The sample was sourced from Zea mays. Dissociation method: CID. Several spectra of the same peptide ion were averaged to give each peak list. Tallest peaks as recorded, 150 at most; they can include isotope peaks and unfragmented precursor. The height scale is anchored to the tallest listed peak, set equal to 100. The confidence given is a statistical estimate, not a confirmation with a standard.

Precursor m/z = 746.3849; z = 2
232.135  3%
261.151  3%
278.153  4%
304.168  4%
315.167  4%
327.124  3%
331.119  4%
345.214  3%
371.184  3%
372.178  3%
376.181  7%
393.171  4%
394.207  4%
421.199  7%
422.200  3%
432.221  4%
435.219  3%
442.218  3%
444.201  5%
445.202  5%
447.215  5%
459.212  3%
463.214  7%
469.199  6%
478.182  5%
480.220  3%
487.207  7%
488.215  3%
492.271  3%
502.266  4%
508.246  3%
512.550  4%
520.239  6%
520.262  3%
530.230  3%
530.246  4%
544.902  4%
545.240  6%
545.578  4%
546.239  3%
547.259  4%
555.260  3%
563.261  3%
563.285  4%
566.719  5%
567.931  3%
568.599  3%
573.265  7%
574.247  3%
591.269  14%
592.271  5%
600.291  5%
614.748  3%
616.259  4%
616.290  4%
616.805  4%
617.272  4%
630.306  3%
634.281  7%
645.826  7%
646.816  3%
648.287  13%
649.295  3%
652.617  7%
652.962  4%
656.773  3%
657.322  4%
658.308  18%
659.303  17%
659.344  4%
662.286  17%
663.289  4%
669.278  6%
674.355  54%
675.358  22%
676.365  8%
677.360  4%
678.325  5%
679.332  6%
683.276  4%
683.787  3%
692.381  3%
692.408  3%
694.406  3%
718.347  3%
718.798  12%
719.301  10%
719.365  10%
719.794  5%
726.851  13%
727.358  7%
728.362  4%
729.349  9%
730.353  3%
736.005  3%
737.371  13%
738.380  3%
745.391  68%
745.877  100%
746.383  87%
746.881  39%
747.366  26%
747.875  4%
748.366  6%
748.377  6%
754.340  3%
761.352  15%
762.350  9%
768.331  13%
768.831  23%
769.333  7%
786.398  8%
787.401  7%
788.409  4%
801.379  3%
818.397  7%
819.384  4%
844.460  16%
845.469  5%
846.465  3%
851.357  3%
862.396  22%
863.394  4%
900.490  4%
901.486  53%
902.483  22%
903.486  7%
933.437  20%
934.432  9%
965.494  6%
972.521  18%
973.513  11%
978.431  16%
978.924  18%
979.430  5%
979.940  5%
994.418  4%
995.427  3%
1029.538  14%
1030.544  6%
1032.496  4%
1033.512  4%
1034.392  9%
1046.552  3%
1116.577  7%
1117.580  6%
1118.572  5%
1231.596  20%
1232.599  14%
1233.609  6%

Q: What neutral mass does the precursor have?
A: 1490.755 Da, the result of (m/z minus 1.00728) times 2.

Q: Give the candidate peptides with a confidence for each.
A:
1. FIDSGAGVAPTMLGR | 99%

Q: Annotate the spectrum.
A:
parent++	746.383
y6	674.355
y9	901.486
parent++ 13C	746.881
y6 13C	675.358
y9 13C	902.483
y13	1231.596
y10	972.521
y8	844.460
y13 13C	1232.599
b6	591.269
y11	1029.538
b7	648.287
parent-H2O++	737.371
y10 13C	973.513
b8-H2O	729.349
y6 13C2	676.365
y9 13C2	903.486
b6-H2O	573.265
b9	818.397
b4	463.214
y12	1116.577
b3	376.181
y13 13C2	1233.609
y11 13C	1030.544
y12 13C	1117.580
b5	520.239
b6 13C	592.271
y8 13C	845.469
y12 13C2	1118.572
y13++	616.290
y6-NH3	657.322
int(DSGA)	331.119
y6 13C3	677.360
b8-H2O 13C	730.353
y8 13C2	846.465
b7 13C	649.295
b2	261.151
a4	435.219
y3	345.214
y2	232.135

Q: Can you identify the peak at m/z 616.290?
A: The ion y13++ gives the peak at m/z 616.290; it corresponds to the last 13 residues (DSGAGVAPTMLGR), charge 2+.

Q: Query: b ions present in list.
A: b2, b3, b4, b5, b6, b7 and b9.